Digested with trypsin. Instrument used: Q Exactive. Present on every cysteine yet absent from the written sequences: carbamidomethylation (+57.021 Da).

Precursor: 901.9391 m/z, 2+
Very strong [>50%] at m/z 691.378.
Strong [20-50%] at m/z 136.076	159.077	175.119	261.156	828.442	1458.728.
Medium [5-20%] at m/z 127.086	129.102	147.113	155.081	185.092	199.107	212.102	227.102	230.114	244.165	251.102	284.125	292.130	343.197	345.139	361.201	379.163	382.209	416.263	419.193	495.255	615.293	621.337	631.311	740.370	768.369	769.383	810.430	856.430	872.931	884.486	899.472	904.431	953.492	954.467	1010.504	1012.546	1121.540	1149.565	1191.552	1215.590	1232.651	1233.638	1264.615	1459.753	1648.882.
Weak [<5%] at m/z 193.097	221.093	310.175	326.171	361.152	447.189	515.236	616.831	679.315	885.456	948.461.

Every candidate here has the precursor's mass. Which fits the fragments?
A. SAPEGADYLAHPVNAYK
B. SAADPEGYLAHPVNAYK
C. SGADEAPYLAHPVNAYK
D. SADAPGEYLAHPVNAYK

Option B: SAADPEGYLAHPVNAYK. b and y ions matched in the spectrum: 8 for A, 13 for B, 7 for C and 10 for D.

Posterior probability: 0.99
Annotation: 129.10: y1-H2O+, 136.08: immonium Y, 147.11: y1+, 159.08: b2+, 193.10: internal GY-CO, 199.11: internal PE-CO, 212.10: b3-H2O+, 221.09: internal GY, 227.10: internal PE, 230.11: b3+, 284.13: internal ADP, 310.18: y2+, 345.14: b4+, 382.21: internal PVNA, 447.19: internal PEGY, 495.26: y4+, 616.83: y11++, 631.31: internal PEGYLA, 691.38: y6+, 828.44: y7+, 899.47: y8+, 1012.55: y9+, 1191.55: b12-H2O+, 1232.65: y11+, 1458.73: y13+